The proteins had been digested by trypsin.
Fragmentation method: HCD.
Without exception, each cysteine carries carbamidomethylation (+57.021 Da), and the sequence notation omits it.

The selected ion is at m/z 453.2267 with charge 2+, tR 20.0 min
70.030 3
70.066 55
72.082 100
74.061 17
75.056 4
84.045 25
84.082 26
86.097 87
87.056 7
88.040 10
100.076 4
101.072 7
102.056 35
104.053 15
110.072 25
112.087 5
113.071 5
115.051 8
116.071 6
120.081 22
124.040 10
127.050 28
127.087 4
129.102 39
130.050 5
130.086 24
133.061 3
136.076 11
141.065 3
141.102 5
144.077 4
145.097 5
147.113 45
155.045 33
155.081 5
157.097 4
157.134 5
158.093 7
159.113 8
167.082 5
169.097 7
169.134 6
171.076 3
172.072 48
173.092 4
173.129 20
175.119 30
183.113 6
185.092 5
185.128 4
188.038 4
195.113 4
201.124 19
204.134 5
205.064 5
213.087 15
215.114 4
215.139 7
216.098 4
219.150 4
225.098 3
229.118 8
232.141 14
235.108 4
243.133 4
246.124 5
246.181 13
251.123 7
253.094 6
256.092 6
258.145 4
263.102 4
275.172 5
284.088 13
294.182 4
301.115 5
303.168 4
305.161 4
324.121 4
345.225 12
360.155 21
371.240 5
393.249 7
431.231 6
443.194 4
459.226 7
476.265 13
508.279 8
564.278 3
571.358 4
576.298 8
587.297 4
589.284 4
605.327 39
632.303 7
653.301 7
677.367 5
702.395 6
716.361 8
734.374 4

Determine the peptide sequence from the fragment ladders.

Neutral mass 904.439 Da (precursor m/z 453.2267, 2+).

The y series goes from the C-terminus, and its starting value is water plus a proton (19.018):
y1 147.113: +128.095 = K
y2 246.181: +99.068 = V
y3 393.249: +147.068 = F
y4 508.279: +115.030 = D
y5 605.327: +97.048 = P
y6 734.374: +129.047 = E
From the final y ion to the whole peptide (MH+): 171.07 = a gap, perhaps G + N

b ladder from the N-terminus, baseline proton = 1.007:
b2 172.072: +171.065 = a gap, perhaps G + N
b3 301.115: +129.043 = E

Sequence with mass gaps: [171.065 Da]EPDFVK.

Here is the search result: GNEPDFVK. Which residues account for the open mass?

171.065 = GN (calculated 171.064)
The whole peptide comes to 904.429 Da, against 904.439 measured.

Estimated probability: 0.90
Interpreted peaks: 147.113 (y1); 246.181 (y2); 393.249 (y3); 508.279 (y4); 605.327 (y5); 303.168 (y5++); 734.374 (y6); 172.072 (b2); 301.115 (b3); 129.102 (y1-H2O); 130.086 (y1-NH3); 716.361 (y6-H2O); 155.045 (b2-NH3); 284.088 (b3-NH3); 144.077 (a2); 360.155 (internal PDF); 459.226 (internal PDFV); 70.066 (immonium P); 72.082 (immonium V); 84.045 (immonium E-H2O); 84.082 (immonium K-NH3); 87.056 (immonium N); 88.040 (immonium D); 102.056 (immonium E); 120.081 (immonium F)